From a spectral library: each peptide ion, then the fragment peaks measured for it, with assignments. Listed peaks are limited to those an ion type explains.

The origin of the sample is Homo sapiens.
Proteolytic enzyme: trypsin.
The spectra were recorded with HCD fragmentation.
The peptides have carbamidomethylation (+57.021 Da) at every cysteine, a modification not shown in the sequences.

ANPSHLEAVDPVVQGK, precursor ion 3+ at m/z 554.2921
[110.071] 273 = immonium H, [129.102] 302 = y1-18
[147.113] 142 = y1, [158.092] 138 = a2
[169.061] 525 = b2-17, [169.133] 156 = int. PV-28
[186.087] 564 = b2, [197.128] 126 = int. PV
[204.134] 224 = y2, [314.195] 620 = y6(2+)
[315.164] 162 = y3-17, [322.150] 157 = int. PSH
[332.192] 293 = y3, [431.261] 516 = y4
[435.234] 149 = int. PSHL, [530.329] 204 = y5
[564.277] 162 = int. PSHLE, [627.383] 1000 = y6
[635.314] 281 = int. PSHLEA, [646.354] 119 = y12(2+)
[732.329] 112 = b7-17, [738.396] 283 = y14(2+)
[742.409] 304 = y7, [749.358] 122 = b7
[803.367] 169 = b8-17, [820.392] 209 = b8
[1041.557] 159 = y10
Confidence: firm, 99%

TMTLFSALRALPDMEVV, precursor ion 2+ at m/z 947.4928
[104.053] 100 = immonium M, [120.081] 266 = immonium F
[205.100] 168 = a2, [213.086] 355 = int. PD
[215.139] 240 = int. TL, [217.154] 166 = y2
[233.095] 219 = b2, [261.090] 133 = int. ME
[316.133] 206 = b3-18, [334.142] 153 = b3
[344.126] 231 = int. PDM, [360.157] 122 = int. MEV
[429.216] 115 = b4-18, [473.169] 688 = int. PDME
[572.236] 330 = int. PDMEV, [689.316] 266 = y6
[1021.544] 129 = b9, [1092.586] 204 = b10
[1177.676] 445 = a11, [1205.670] 1000 = b11
[1300.690] 119 = y12, [1417.749] 134 = b13
[1447.761] 108 = y13, [1677.839] 142 = b15
Confidence: firm, 99%

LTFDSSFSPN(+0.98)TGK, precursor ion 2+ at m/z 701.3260
[120.081] 1000 = immonium F, [129.102] 501 = y1-18
[130.086] 228 = y1-17, [147.113] 393 = y1
[187.144] 614 = a2, [197.128] 211 = b2-18
[204.134] 233 = y2, [215.139] 569 = b2
[263.102] 218 = int. FD, [305.182] 458 = y3
[420.208] 191 = y4, [499.249] 179 = y5-18
[517.261] 946 = y5, [604.296] 297 = y6
[751.362] 185 = y7, [838.388] 483 = y8
[925.425] 435 = y9, [1040.452] 346 = y10
[1187.525] 379 = y11
Confidence: firm, 99%